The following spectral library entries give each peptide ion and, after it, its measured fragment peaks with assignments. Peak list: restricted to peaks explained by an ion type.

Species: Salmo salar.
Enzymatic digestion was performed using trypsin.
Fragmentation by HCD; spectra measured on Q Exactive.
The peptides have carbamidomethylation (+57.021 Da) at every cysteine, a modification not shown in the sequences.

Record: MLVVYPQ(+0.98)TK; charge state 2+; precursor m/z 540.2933
mz=217.137 | relInt=999 | label=a2+
mz=474.255 | relInt=537 | label=y4+
mz=245.131 | relInt=470 | label=b2+
mz=104.053 | relInt=218 | label=immonium M
mz=248.160 | relInt=218 | label=y2+
mz=637.319 | relInt=198 | label=y5+
mz=136.076 | relInt=195 | label=immonium Y
mz=835.454 | relInt=186 | label=y7+
mz=129.102 | relInt=150 | label=y1-H2O+
mz=736.387 | relInt=138 | label=y6+
mz=171.149 | relInt=114 | label=internal VV-CO
mz=344.198 | relInt=101 | label=b3+
mz=227.103 | relInt=76 | label=internal PQ(+0.98)
mz=328.149 | relInt=75 | label=internal PQ(+0.98)T
mz=147.112 | relInt=62 | label=y1+
mz=619.307 | relInt=61 | label=y5-H2O+
mz=199.144 | relInt=54 | label=internal VV
mz=213.159 | relInt=53 | label=internal LV
mz=185.164 | relInt=52 | label=internal LV-CO
mz=230.149 | relInt=51 | label=y2-H2O+
mz=456.244 | relInt=44 | label=y4-H2O+
mz=390.165 | relInt=32 | label=internal YPQ(+0.98)
mz=948.534 | relInt=30 | label=y8+
mz=130.087 | relInt=29 | label=y1-NH3+
mz=377.203 | relInt=29 | label=y3+
mz=261.123 | relInt=29 | label=internal YP
mz=199.107 | relInt=28 | label=internal PQ(+0.98)-CO
mz=362.208 | relInt=26 | label=internal VVY
mz=359.194 | relInt=24 | label=y3-H2O+
mz=310.140 | relInt=19 | label=internal PQ(+0.98)T-H2O
Confidence: 0.99

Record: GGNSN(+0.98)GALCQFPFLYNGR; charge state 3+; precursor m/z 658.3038
mz=120.081 | relInt=999 | label=immonium F
mz=866.451 | relInt=817 | label=y7+
mz=622.332 | relInt=270 | label=y5+
mz=509.246 | relInt=242 | label=y4+
mz=217.133 | relInt=216 | label=internal FP-CO
mz=433.729 | relInt=200 | label=y7++
mz=245.129 | relInt=187 | label=internal FP
mz=769.399 | relInt=179 | label=y6+
mz=133.043 | relInt=173 | label=immonium C(cam)
mz=289.096 | relInt=164 | label=internal CQ
mz=136.076 | relInt=144 | label=immonium Y
mz=101.071 | relInt=88 | label=immonium Q
mz=1013.525 | relInt=85 | label=y8+
mz=655.271 | relInt=70 | label=b8-NH3+
mz=175.119 | relInt=67 | label=y1+
mz=346.183 | relInt=65 | label=y3+
mz=358.212 | relInt=57 | label=internal PFL
mz=542.184 | relInt=51 | label=b7-NH3+
mz=316.124 | relInt=40 | label=b4+
mz=943.355 | relInt=40 | label=b10-NH3+
mz=559.208 | relInt=40 | label=b7+
mz=849.418 | relInt=39 | label=y7-NH3+
mz=115.050 | relInt=39 | label=b2+
mz=232.141 | relInt=39 | label=y2+
mz=672.293 | relInt=39 | label=b8+
mz=541.198 | relInt=38 | label=b7-H2O+
mz=244.092 | relInt=36 | label=internal N(+0.98)GA
mz=436.165 | relInt=36 | label=internal CQF
mz=229.093 | relInt=32 | label=b3+
mz=402.179 | relInt=32 | label=internal LCQ
mz=158.092 | relInt=31 | label=y1-NH3+
mz=470.162 | relInt=28 | label=b6-H2O+
mz=329.155 | relInt=27 | label=y3-NH3+
Confidence: 0.95